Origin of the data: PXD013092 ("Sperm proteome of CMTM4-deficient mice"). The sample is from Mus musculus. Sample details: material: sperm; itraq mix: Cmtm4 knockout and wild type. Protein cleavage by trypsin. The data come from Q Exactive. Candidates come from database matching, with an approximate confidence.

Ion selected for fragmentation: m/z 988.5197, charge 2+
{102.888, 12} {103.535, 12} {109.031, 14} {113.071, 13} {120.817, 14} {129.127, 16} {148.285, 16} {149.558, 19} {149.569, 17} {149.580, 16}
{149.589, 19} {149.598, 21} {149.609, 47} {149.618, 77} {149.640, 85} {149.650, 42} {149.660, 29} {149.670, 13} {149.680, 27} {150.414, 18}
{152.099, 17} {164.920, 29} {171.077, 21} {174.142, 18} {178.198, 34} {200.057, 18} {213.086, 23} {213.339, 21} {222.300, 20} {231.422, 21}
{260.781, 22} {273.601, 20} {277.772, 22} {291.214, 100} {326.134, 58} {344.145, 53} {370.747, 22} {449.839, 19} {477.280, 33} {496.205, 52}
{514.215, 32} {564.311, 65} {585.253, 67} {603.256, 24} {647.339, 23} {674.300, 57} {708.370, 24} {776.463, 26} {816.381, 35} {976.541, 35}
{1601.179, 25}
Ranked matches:
#1 [+42.0106]-ATESTAAAAIAAELVSADK[+144.1021] | 0.99
PTMs: acetylation on the N-terminus and an iTRAQ 4-plex tag on K19 | Molecular formula: C81[13C]3H142N21[15N]O32 | Calculated monoisotopic mass: 1975.0232 Da | Error: +0.9 ppm | Bond coverage: 9 of 18 | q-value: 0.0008 | Protein match: Nuclear autoantigenic sperm protein (Nasp, Q99MD9) | Taxon: Mus musculus
Peak annotations: y1 (291.214); y3 (477.280); y4 (564.311); y6 (776.463); y8 (976.541); b3 (344.145); b6 (603.256); b7 (674.300); b9 (816.381); b3-H2O (326.134); b5-H2O (514.215); b6-H2O (585.253)